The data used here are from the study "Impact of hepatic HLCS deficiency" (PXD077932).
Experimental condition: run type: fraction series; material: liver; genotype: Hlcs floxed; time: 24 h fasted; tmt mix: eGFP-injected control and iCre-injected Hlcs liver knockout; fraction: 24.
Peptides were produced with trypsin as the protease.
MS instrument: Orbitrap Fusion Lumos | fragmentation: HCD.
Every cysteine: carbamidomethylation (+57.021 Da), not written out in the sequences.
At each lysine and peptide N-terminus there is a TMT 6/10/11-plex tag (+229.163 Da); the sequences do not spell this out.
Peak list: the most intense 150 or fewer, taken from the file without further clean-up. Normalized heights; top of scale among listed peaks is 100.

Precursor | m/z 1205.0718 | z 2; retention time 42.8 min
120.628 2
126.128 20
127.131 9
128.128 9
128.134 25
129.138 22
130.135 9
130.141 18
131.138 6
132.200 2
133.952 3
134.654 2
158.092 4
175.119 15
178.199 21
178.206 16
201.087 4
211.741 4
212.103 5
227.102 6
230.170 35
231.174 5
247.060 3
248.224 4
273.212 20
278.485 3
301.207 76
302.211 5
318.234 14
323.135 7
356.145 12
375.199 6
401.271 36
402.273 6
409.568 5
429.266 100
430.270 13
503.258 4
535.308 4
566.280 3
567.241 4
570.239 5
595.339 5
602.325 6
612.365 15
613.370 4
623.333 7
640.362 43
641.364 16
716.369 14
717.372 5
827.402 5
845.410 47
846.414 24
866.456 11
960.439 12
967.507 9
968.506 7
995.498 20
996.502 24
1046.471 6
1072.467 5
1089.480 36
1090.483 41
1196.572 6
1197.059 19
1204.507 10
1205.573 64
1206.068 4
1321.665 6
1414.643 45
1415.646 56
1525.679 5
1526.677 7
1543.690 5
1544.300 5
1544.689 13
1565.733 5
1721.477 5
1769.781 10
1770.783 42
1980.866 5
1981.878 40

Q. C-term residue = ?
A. R, that is, arginine.

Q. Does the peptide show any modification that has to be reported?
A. Modifications to report: none.

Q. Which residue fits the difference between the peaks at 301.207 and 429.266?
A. Spacing 128.059 -> glutamine (Q), residue mass 128.059.

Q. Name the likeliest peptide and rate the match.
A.
1. AQPNPEEPIDEDENVQAER, high, 99%

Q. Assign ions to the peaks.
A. 175.119 = y1 | 375.199 = y3 | 503.258 = y4 | 602.325 = y5 | 716.369 = y6 | 845.410 = y7 | 960.439 = y8 | 1089.480 = y9 | 1414.643 = y12 | 1543.690 = y13 | 1769.781 = y15 | 1980.866 = y17 | 301.207 = b1 | 429.266 = b2 | 640.362 = b4 | 866.456 = b6 | 995.498 = b7 | 158.092 = y1-NH3 | 827.402 = y7-H2O | 1525.679 = y13-H2O | 623.333 = b4-NH3 | 273.212 = a1 | 401.271 = a2 | 612.365 = a4 | 967.507 = a7 | 201.087 = AE internal | 212.103 = PN internal | 227.102 = PE internal | 356.145 = PEE internal | 566.280 = PEEPI internal | 567.241 = PNPEE internal | 570.239 = PIDED internal | 230.170 = whole tag | 126.128 = tag reporter | 127.131 = tag reporter | 128.128 = tag reporter | 128.134 = tag reporter | 129.138 = tag reporter | 130.135 = tag reporter | 130.141 = tag reporter | 131.138 = tag reporter | 231.174 = whole tag isotope | 302.211 = b1 isotope | 402.273 = a2 isotope | 430.270 = b2 isotope | 613.370 = a4 isotope | 641.364 = b4 isotope | 717.372 = y6 isotope | 846.414 = y7 isotope | 968.506 = a7 isotope | 996.502 = b7 isotope | 1090.483 = y9 isotope | 1415.646 = y12 isotope | 1526.677 = y13-H2O isotope

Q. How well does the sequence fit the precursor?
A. From the calculated m/z, 1205.0720, an error of -0.2 ppm follows.